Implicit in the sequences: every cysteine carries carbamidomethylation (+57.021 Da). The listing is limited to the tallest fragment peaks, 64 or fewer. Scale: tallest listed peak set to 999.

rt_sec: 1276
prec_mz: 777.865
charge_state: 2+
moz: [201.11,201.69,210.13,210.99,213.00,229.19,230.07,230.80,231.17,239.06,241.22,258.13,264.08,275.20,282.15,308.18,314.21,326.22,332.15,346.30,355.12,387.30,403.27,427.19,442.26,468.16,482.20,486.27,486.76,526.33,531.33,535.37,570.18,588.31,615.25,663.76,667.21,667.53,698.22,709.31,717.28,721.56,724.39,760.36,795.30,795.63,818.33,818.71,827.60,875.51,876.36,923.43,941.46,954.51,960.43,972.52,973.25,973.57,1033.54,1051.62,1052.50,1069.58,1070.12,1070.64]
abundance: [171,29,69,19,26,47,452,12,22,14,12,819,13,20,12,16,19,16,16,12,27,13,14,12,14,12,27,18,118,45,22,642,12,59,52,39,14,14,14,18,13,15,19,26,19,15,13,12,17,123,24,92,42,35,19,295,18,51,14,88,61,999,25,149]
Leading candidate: EVPCPPGTEGQGAQK [confident, 99%]
PTMs: only the fixed ones | Chemical formula: C64H103N19O24S | Theoretical neutral mass: 1553.7144 Da | Cleavages seen: 7 of 14 | Organism: Homo sapiens | Measured neutral mass: 1553.715 Da | Residues whose order the peaks leave open: E1-V2, G7-E9, Q11-K15
Matched peaks: 1069.58 [y11]; 258.13 [y2-17]; 535.37 [y11^2+]; 972.52 [y10]; 201.11 [a2]; 875.51 [y9]; 486.76 [y10^2+]; 1051.62 [y11-18]; 588.31 [y6]; 615.25 [y12^2+]; 229.19 [b2]; 526.33 [y11-18^2+]; 663.76 [y13^2+]; 954.51 [y10-18]; 876.36 [y9 13C]; 531.33 [y5]

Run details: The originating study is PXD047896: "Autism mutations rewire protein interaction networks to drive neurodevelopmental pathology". Species: Homo sapiens. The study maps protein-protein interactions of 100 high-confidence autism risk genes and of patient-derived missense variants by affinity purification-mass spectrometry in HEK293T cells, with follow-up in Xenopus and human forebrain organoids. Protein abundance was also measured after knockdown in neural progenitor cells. Sample details: method: Orbitrap Fusion Lumos, label-free. Digestion: trypsin. Tandem mass spectra were obtained by HCD. Fragment tolerance: 0.5 m/z.